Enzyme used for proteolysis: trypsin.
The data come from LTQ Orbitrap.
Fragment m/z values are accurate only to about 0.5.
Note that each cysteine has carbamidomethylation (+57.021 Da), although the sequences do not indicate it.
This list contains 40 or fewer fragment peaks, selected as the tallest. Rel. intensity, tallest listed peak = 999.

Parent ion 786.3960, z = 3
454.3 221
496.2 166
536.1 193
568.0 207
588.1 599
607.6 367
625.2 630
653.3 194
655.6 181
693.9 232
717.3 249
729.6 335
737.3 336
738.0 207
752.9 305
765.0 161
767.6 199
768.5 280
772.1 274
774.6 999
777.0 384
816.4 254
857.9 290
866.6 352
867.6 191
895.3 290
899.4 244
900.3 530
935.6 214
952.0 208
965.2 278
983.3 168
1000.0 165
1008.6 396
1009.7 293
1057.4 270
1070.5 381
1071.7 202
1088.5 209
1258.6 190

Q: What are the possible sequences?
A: NK[+6.0201]PEPTVEEIENAFQGNLCR[+6.0201]
Chance of being right: 99%

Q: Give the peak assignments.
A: 454.3 (y3) | 568.0 (y4) | 607.6 (y10(2+)) | 625.2 (y5) | 693.9 (b12(2+)) | 729.6 (b13(2+)) | 752.9 (y6) | 857.9 (b15-18(2+)) | 866.6 (b15(2+)) | 895.3 (b16(2+)) | 900.3 (y7) | 1000.0 (b18-18(2+)) | 1008.6 (b18(2+))

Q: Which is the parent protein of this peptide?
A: Xanthine dehydrogenase/oxidase (Xdh, Q00519), residues 132 to 151.

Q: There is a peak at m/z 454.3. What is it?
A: What appears at m/z 454.3 is y3, namely the last 3 residues (LCR), charge 1+.

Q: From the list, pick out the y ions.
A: y3, y4, y5, y6, y7 and y10.